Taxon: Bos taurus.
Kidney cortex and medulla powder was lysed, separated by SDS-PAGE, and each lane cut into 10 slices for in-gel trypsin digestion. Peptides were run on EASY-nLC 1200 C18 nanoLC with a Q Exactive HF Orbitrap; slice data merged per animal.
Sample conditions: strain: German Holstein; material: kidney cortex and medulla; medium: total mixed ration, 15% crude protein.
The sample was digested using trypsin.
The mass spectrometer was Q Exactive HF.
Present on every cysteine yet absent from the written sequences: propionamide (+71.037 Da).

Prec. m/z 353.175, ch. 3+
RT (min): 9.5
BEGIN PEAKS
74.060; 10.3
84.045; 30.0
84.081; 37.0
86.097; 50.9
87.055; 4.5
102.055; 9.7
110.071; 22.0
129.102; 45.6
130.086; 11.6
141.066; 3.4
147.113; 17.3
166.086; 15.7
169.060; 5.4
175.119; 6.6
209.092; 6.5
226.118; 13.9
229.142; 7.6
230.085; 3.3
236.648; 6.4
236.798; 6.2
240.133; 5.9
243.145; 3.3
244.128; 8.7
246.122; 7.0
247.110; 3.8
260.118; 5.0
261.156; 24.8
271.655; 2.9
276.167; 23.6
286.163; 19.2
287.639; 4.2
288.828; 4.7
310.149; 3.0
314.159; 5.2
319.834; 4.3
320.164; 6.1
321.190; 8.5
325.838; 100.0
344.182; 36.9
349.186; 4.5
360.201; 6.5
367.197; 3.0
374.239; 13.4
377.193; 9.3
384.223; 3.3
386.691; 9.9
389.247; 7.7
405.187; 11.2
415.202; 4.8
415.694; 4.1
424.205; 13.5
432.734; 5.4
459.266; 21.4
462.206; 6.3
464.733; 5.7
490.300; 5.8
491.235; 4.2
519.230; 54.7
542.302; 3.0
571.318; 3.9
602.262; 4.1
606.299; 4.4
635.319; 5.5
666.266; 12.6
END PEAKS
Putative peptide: EGVHGGM[Oxidation]INK
Reliability: secure
Mods: oxidation on M7
Molecular formula: C43H72N14O15S
Theoretical neutral mass: 1056.5022 Da
Intensity explained: 51%
Cleavages seen: 6 of 9
Neutral mass: 1056.503 Da
Order taken from the database: G2-V3, G5-M7
Annotated peaks:
m/z 74.060: y1^2
m/z 84.045: immonium E-18
m/z 84.081: immonium K-17
m/z 86.097: immonium L/I
m/z 87.055: immonium N
m/z 102.055: a1
m/z 110.071: immonium H
m/z 129.102: y1-18
m/z 130.086: y1-17
m/z 147.113: y1
m/z 169.060: b2-18
m/z 243.145: y2-18
m/z 244.128: y2-17
m/z 260.118: b6-18^2
m/z 261.156: y2
m/z 374.239: y3
m/z 386.691: y7^2
m/z 405.187: b4-18
m/z 432.734: y9-64^2
m/z 462.206: b5-18
m/z 464.733: y9^2
m/z 519.230: b6-18
m/z 571.318: y6-64
m/z 635.319: y6
m/z 666.266: b7-18